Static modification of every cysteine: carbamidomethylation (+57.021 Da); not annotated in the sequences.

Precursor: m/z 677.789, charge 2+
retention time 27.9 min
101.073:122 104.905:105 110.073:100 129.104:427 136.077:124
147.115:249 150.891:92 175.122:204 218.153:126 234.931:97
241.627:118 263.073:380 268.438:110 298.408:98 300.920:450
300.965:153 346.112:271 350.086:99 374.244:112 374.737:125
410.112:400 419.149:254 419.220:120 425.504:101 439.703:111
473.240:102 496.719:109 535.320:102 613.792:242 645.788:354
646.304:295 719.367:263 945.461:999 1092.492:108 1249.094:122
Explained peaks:
147.115	y1 +K
374.244	y3 +NL
719.367	y6 +SEE
945.461	y8 +PE
473.240	y8++
1092.492	y9 +M(ox)
263.073	b2 +M(ox)D
410.112	b3 +M(ox)
129.104	y1-H2O
346.112	b3-CH4SO
645.788	precursor-CH4SO++
Proposed sequence: M(ox)DM(ox)PESEENLK, probability 99%
Molecular formula: C53H87N13O24S2
Monoisotopic mass: 1353.5428 Da
Share of listed intensity explained: 51%
Bonds covered: 5 of 10
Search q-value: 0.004
Protein's organism: Carnobacterium divergens
Precursor neutral mass: 1353.563 Da

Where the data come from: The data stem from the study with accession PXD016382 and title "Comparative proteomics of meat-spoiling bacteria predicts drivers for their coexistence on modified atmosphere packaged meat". Enzymatic digestion was performed using trypsin. Instrument used: Q Exactive HF-X. Fragmentation used: HCD.